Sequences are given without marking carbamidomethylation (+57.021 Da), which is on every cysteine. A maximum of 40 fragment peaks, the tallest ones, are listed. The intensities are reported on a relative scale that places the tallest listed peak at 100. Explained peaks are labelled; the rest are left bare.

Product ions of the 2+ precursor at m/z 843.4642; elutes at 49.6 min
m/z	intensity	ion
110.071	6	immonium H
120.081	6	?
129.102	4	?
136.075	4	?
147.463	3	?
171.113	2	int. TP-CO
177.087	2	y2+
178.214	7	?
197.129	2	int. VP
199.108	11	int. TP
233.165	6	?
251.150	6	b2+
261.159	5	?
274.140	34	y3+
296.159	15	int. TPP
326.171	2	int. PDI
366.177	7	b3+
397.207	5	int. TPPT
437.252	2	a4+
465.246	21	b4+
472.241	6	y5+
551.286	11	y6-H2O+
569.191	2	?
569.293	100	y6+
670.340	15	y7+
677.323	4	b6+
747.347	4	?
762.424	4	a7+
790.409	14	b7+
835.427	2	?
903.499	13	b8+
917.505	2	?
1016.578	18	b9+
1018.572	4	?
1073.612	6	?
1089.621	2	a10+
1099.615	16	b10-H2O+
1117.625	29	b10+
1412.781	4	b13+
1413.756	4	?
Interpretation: HLDVPDIIITPPTPTG
ID confidence: high, 99%
Runners-up: none in contention
Chemical formula: C77H124N18O24 | Calculated monoisotopic mass: 1684.9036 Da | Mass error: +6.1 ppm | Matched intensity: 86% | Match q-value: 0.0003 | Measured neutral mass: 1684.914 Da | Cleavage: one end was not made by the enzyme

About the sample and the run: Recorded for this sample: run type: standard; material: synthetic tryptic peptide pool. Spectra were recorded on Orbitrap Fusion ETD using HCD fragmentation. The sample consists of synthetic peptides.